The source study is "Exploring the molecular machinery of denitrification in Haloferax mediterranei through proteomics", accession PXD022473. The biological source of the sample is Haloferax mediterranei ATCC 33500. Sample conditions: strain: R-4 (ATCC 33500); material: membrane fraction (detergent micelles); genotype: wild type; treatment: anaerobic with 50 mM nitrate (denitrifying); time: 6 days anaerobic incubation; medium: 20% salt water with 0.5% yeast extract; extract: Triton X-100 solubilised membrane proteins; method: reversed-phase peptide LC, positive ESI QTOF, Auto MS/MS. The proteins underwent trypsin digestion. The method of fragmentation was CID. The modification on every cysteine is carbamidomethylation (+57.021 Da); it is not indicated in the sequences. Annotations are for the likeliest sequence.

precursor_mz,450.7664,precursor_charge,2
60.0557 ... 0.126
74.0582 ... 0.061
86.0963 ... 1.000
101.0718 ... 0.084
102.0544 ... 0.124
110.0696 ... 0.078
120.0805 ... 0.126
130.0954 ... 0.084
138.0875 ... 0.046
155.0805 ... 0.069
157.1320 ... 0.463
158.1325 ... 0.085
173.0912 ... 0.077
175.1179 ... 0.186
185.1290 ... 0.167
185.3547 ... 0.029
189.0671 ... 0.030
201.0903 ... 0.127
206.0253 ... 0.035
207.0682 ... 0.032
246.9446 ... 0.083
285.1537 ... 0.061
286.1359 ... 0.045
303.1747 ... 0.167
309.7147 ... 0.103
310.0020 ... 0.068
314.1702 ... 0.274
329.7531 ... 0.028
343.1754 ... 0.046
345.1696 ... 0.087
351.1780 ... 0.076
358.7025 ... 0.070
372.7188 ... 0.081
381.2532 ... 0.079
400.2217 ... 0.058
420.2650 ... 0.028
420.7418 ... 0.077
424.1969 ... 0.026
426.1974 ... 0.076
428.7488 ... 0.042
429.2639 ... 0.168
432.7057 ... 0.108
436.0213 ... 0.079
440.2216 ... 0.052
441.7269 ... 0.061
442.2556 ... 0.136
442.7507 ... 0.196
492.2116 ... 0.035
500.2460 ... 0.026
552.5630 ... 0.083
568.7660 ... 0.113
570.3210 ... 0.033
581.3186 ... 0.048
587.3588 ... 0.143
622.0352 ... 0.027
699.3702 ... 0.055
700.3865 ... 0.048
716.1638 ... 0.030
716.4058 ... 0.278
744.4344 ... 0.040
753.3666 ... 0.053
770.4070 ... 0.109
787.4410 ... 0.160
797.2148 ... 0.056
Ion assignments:
- 86.0963: L/I immonium
- 101.0718: Q immonium
- 102.0544: E immonium
- 157.1320: a2
- 175.1179: y1
- 185.1290: b2
- 303.1747: y2
- 314.1702: b3
- 358.7025: y5++
- 442.2556: p-NH3++
- 581.3186: b5-NH3
- 587.3588: y4
- 699.3702: y5-NH3
- 716.4058: y5
- 770.4070: y6-NH3
- 787.4410: y6
Assignment: LAELK[+43.0058]QR, 85%
Mods: carbamylation on K5
Chemical formula: C38H69N13O12
Calculated monoisotopic mass: 899.5189 Da
Mass error: -0.7 ppm
Intensity explained: 51%
Backbone bonds with an ion: 5 of 6
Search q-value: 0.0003
Protein match: glutaryl-CoA dehydrogenase (ETF) (acd_1, I3R142)
Observed mass: 899.518 Da
Residues the ladder does not order: L4-K5